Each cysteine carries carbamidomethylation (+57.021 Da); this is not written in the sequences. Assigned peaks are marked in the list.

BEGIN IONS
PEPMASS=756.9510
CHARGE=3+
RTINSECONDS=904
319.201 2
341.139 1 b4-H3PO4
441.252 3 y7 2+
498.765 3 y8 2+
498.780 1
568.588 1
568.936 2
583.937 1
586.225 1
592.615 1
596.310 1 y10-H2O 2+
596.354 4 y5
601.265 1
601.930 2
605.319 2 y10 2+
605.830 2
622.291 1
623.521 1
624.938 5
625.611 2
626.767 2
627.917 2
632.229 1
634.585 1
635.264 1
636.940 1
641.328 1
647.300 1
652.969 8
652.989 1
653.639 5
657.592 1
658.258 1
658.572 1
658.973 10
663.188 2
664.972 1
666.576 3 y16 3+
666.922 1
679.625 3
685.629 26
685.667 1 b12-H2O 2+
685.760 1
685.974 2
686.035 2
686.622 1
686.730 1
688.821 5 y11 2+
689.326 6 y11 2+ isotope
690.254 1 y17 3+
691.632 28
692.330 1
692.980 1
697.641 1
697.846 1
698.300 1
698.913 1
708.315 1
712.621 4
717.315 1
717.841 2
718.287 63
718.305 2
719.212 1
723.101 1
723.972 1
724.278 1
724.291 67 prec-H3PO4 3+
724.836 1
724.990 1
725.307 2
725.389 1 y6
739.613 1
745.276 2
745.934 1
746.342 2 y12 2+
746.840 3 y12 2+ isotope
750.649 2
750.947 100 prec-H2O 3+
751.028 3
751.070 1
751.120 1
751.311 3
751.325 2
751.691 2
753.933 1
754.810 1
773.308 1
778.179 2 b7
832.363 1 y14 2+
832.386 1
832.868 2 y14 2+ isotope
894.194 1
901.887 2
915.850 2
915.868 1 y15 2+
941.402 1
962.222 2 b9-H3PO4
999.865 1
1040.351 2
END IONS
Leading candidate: EAAS(+79.97)S(+79.97)GDDS(+79.97)GRDREPPVQR [45%]
Neutral mass: 2267.831 Da

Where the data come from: The sample analysed here came from Homo sapiens. The sample: strain: HEK293T; material: cell lysate; extract: TiO2 phosphopeptide enrichment. The peptides result from digestion with trypsin.